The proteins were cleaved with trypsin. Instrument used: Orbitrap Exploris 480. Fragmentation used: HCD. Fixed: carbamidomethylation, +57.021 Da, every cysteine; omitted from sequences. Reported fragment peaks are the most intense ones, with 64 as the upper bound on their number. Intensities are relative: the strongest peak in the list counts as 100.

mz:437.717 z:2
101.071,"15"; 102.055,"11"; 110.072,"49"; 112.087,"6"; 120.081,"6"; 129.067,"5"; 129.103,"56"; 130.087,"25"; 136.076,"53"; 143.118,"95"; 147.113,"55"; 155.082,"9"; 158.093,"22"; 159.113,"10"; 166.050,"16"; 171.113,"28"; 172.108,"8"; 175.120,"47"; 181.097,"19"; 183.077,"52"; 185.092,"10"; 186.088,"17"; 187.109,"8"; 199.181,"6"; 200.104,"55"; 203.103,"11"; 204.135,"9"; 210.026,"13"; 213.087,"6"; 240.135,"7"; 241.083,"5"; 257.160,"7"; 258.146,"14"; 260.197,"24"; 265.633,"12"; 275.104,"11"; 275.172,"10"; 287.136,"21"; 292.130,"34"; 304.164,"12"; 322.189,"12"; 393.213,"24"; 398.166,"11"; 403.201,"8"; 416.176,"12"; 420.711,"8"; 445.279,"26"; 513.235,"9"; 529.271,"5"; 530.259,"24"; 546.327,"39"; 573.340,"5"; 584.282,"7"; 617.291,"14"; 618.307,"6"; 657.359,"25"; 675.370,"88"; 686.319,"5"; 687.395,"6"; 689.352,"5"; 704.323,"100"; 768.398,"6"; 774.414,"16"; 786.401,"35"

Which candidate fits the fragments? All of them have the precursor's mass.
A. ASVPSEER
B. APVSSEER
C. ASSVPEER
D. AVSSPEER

D; AVSSPEER. Counting the matched b and y ions gives 4 for A, 2 for B, 4 for C and 8 for D.

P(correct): 0.99
Assignments: {"102.055": "imm. E", "112.087": "imm. R-NH3", "143.118": "a2", "158.093": "y1-NH3", "171.113": "b2", "175.120": "y1", "240.135": "b3-H2O", "258.146": "b3", "265.633": "y4 2+", "287.136": "y2-NH3", "304.164": "y2", "416.176": "y3-NH3", "513.235": "y4-NH3", "530.259": "y4", "617.291": "y5", "686.319": "y6-H2O", "704.323": "y6"}